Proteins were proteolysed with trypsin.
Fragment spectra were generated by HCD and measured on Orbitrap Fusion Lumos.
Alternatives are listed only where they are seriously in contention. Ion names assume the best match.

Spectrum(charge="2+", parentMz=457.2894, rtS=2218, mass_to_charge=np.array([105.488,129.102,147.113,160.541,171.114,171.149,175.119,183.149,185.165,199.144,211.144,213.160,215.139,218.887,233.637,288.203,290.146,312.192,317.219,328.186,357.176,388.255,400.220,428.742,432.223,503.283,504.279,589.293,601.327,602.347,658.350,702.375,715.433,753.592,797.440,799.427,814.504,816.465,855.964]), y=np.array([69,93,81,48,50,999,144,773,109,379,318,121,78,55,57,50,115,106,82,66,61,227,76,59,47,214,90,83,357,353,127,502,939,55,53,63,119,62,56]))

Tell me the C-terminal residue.
K = lysine.

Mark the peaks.
147.113: y1; 317.219: y3; 388.255: y4; 503.283: y5; 602.347: y6; 715.433: y7; 814.504: y8; 199.144: b2; 129.102: y1-H2O; 171.149: a2; 171.114: int. GL; 185.165: int. VL-CO; 213.160: int. VL; 328.186: int. LVD; 357.176: int. DAGL

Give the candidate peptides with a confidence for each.
#1 VVLVDAGLK (confidence 99%)

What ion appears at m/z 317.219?
The ion y3 accounts for m/z 317.219: the last 3 residues (GLK), charge 1+.

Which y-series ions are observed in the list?
y1, y3, y4, y5, y6, y7 and y8.

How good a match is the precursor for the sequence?
Compared with the calculated m/z (457.2895), the error amounts to -0.2 ppm.